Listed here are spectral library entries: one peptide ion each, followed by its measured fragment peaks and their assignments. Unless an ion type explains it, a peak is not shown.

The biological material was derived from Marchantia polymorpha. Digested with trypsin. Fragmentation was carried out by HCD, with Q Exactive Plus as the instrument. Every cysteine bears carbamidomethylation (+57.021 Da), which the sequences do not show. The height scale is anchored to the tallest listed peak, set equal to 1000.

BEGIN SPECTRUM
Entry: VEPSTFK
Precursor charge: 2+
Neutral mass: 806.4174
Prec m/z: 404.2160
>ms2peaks
(102.06, 177) <imm(E)> | (120.08, 26) <imm(F)> | (129.10, 229) <y1-H2O> | (130.09, 64) <y1-NH3> | (147.11, 176) <y1> | (157.10, 33) <internal PS-CO> | (167.08, 43) <internal PS-H2O> | (185.09, 41) <internal PS> | (201.12, 1000) <a2> | (229.12, 400) <b2>
(268.13, 120) <internal PST-H2O> | (286.14, 122) <internal PST> | (290.16, 341) <y5^2> | (294.18, 154) <y2> | (377.22, 23) <y3-H2O> | (395.23, 113) <y3> | (433.21, 59) <internal PSTF> | (464.25, 32) <y4-H2O> | (482.26, 181) <y4> | (561.30, 77) <y5-H2O>
(579.31, 995) <y5> | (690.34, 75) <y6-H2O> | (708.36, 37) <y6>
END SPECTRUM
How sure: 99%

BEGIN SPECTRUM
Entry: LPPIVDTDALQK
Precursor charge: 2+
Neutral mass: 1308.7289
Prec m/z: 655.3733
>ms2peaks
(129.10, 145) <y1-H2O> | (130.09, 78) <y1-NH3> | (147.11, 211) <y1> | (183.15, 520) <a2> | (187.07, 26) <internal DA> | (211.14, 352) <b2> | (257.16, 26) <y2-H2O> | (258.14, 44) <y2-NH3> | (275.17, 40) <y2> | (308.20, 65) <b3>
(407.26, 33) <internal PPIV> | (421.28, 27) <b4> | (425.24, 26) <internal PIVD> | (459.29, 81) <y4> | (520.35, 26) <b5> | (550.30, 184) <y10^2> | (598.83, 1000) <y11^2> | (675.36, 72) <y6> | (790.39, 111) <y7> | (889.46, 198) <y8>
(922.49, 50) <b9> | (1002.55, 65) <y9> | (1099.60, 720) <y10>
END SPECTRUM
How sure: 99%

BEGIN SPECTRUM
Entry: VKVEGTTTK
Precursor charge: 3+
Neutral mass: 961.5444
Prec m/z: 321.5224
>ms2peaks
(101.11, 37) <imm(K)> | (102.06, 84) <imm(E)> | (129.10, 1000) <y1-H2O> | (130.09, 199) <y1-NH3> | (147.11, 271) <y1> | (175.11, 39) <y3^2> | (228.17, 73) <b2> | (230.15, 49) <y2-H2O> | (248.16, 189) <y2> | (315.52, 44) <prec-H2O^3>
(331.20, 28) <y3-H2O> | (349.21, 196) <y3> | (414.23, 86) <internal KVEG> | (423.24, 71) <y8-H2O^2> | (423.73, 80) <y8-NH3^2> | (432.24, 122) <y8^2> | (450.25, 26) <y4> | (489.27, 50) <y5-H2O> | (507.28, 82) <y5> | (618.31, 98) <y6-H2O>
(636.32, 114) <y6> | (717.38, 48) <y7-H2O> | (735.39, 85) <y7>
END SPECTRUM
How sure: 99%

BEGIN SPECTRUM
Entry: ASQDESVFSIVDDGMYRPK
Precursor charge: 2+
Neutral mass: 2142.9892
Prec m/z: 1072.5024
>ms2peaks
(101.07, 176) <imm(Q)> | (120.08, 112) <imm(F)> | (129.10, 134) <y1-H2O> | (136.08, 117) <imm(Y)> | (147.11, 80) <y1> | (216.10, 93) <internal SQ> | (244.09, 113) <internal QD> | (244.16, 157) <y2> | (269.12, 85) <b3-H2O> | (400.27, 69) <y3>
(402.16, 135) <b4> | (460.17, 90) <internal SQDE> | (513.19, 76) <b5-H2O> | (531.20, 113) <b5> | (563.33, 97) <y4> | (600.23, 117) <b6-H2O> | (618.24, 114) <b6> | (699.29, 189) <b7-H2O> | (714.35, 81) <y12^2> | (717.30, 134) <b7>
(751.39, 581) <y6> | (807.40, 91) <y14^2> | (846.36, 61) <b8-H2O> | (864.37, 124) <b8> | (866.42, 371) <y7> | (871.91, 109) <y15^2> | (929.43, 83) <y16^2> | (951.40, 58) <b9> | (981.44, 399) <y8> | (1036.98, 79) <y18^2>
(1063.49, 255) <prec-H2O^2> | (1080.51, 625) <y9> | (1193.60, 266) <y10> | (1280.63, 655) <y11> | (1409.67, 61) <y12-H2O> | (1427.69, 1000) <y12> | (1526.76, 234) <y13> | (1613.80, 289) <y14> | (1857.85, 89) <y16>
END SPECTRUM
How sure: 99%

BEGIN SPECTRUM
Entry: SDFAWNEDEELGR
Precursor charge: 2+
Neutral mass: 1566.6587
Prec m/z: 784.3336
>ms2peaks
(120.08, 1000) <imm(F)> | (159.09, 323) <imm(W)> | (175.12, 157) <y1> | (191.12, 53) <internal FA-CO> | (203.07, 147) <b2> | (219.11, 63) <internal FA> | (232.14, 196) <y2> | (258.12, 59) <internal AW> | (345.22, 131) <y3> | (350.13, 562) <b3>
(393.18, 61) <a4> | (421.17, 270) <b4> | (474.27, 93) <y4> | (565.74, 53) <y9-NH3^2> | (579.26, 54) <a5> | (603.31, 183) <y5> | (607.25, 59) <b5> | (718.33, 244) <y6> | (775.82, 108) <prec-NH3^2> | (847.38, 263) <y7>
(944.39, 69) <y8-NH3> | (961.42, 846) <y8> | (1147.50, 731) <y9> | (1218.54, 305) <y10>
END SPECTRUM
How sure: 99%